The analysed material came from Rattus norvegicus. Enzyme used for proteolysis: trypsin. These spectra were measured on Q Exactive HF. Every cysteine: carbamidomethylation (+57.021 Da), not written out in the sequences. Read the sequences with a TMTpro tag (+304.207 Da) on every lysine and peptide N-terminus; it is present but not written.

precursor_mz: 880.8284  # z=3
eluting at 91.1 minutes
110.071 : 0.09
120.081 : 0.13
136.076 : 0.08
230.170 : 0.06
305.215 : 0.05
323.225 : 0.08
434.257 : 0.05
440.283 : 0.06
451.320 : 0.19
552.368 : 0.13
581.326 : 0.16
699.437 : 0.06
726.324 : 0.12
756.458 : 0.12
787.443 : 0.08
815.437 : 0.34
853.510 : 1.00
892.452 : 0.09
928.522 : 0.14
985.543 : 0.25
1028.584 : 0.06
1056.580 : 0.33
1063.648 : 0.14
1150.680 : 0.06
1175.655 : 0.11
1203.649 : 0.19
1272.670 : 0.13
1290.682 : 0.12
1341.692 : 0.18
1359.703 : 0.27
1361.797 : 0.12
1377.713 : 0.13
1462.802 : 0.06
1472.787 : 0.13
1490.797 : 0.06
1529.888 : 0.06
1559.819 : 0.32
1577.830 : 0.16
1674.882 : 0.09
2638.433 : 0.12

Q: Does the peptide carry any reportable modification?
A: No modification to report.

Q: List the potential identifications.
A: EFPHLGAFSSLSPIPGFTK 99%

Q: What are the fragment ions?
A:
110.071 → H immonium
120.081 → F immonium
305.215 → cleaved tag
434.257 → b1+
451.320 → y1+
552.368 → y2+
581.326 → b2+
699.437 → y3+
756.458 → y4+
787.443 → a4+
815.437 → b4+
853.510 → y5+
928.522 → b5+
985.543 → b6+
1028.584 → a7+
1056.580 → b7+
1063.648 → y7+
1150.680 → y8+
1175.655 → a8+
1203.649 → b8+
1272.670 → b9-H2O+
1290.682 → b9+
1359.703 → b10-H2O+
1377.713 → b10+
1462.802 → a11+
1472.787 → b11-H2O+
1490.797 → b11+
1559.819 → b12-H2O+
1577.830 → b12+
1674.882 → b13+

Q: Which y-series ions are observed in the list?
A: y1, y2, y3, y4, y5, y7 and y8.